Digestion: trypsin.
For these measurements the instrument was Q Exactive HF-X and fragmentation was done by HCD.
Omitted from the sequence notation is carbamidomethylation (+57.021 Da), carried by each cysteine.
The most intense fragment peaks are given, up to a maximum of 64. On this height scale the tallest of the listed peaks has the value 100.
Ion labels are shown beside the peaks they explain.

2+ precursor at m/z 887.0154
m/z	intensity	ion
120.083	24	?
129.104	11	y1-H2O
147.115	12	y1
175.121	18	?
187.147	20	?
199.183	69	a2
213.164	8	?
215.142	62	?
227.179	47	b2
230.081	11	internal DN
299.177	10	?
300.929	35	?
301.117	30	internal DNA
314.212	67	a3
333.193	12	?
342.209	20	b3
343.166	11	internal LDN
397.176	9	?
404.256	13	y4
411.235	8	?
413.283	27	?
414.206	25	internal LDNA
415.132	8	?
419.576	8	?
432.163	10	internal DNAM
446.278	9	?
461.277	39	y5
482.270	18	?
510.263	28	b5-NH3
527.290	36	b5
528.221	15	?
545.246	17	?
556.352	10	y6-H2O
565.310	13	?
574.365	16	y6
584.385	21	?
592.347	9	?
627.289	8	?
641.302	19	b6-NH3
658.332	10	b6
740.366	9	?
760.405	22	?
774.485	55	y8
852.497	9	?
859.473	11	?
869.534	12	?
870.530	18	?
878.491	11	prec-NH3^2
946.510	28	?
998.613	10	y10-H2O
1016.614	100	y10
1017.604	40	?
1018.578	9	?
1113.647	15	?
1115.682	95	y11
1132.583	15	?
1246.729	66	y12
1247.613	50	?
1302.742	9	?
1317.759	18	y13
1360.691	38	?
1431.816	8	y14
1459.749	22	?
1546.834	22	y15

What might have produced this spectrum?
LLDNAMVEISLLGGTVK
Certainty: 0.90
Likely also present: TLVVIDDASVNAEISAR (2+, m/z 886.98): y1 175.121, b2 215.142, y3 333.193, b4 413.283, y4 446.278, y7 760.405, y8 859.473, y9 946.510, y11 1132.583, y13 1360.691